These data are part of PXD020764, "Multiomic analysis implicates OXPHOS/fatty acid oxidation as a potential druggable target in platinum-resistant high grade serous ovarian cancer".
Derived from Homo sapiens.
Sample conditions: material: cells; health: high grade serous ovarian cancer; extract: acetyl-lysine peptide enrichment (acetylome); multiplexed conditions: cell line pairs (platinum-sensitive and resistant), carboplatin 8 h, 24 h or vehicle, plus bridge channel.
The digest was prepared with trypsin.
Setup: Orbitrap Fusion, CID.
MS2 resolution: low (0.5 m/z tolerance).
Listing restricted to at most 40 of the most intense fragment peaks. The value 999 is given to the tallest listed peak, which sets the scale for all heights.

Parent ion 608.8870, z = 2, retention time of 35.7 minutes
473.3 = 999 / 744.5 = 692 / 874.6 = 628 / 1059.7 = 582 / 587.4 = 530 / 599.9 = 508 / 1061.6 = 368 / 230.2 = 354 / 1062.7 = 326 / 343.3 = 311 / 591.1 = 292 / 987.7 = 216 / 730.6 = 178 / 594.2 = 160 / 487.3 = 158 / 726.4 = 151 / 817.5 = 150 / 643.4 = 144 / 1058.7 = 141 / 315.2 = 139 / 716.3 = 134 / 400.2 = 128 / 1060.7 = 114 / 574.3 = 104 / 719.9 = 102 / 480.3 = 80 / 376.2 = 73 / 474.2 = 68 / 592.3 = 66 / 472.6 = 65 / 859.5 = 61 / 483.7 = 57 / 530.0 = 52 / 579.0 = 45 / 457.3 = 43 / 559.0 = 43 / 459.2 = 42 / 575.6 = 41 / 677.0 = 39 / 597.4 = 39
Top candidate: (+229.16)-LGSSK(+42.01)PK(+229.16)
Estimated probability: 0.99
Theoretical neutral mass: 1215.7593 Da | Mass error: +0.1 ppm | Intensity explained: 53% | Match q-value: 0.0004 | Protein's organism: Homo sapiens | Observed mass: 1215.759 Da | Order not shown by the fragments: none
Peak labels: 315.2 = a1, 343.3 = b1, 376.2 = y1, 400.2 = b2, 459.2 = a3, 473.3 = y2, 474.2 = y2 isotope, 487.3 = b3, 574.3 = b4, 599.9 = parent-H2O++, 643.4 = y3, 726.4 = b5-H2O, 730.6 = y4, 744.5 = b5, 817.5 = y5, 874.6 = y6